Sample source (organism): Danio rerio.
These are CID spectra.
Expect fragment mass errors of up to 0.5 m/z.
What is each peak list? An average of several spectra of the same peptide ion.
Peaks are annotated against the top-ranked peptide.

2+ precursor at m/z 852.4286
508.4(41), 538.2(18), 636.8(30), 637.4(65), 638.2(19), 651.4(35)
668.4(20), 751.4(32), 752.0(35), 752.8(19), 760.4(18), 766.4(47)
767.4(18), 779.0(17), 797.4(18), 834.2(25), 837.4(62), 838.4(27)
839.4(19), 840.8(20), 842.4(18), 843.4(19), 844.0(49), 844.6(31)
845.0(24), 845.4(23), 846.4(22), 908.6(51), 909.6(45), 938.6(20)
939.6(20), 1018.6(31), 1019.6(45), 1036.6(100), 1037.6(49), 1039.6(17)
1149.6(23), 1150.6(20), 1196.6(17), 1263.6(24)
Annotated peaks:
  508.4 y3
  538.2 b5-17
  637.4 y4
  651.4 b6-17
  668.4 b6
  760.4 y12^2
  766.4 y5
  767.4 y5 iso1
  837.4 y6
  838.4 y6 iso1
  843.4 prec-18^2
  908.6 y7
  938.6 b9
  1036.6 y8
  1037.6 y8 iso1
  1039.6 a10
  1149.6 y9
  1150.6 y9 iso1
  1196.6 b11
  1263.6 y10
Candidate: LAQQNIQAAEEWFR
Match confidence: confident
Alternative assignments: -
Mods: none
Formula: C76H114N22O23
Theoretical neutral mass: 1702.8427 Da
Cleavages seen: 9 of 13
Residues whose order the peaks leave open: L1-A2, W12-R14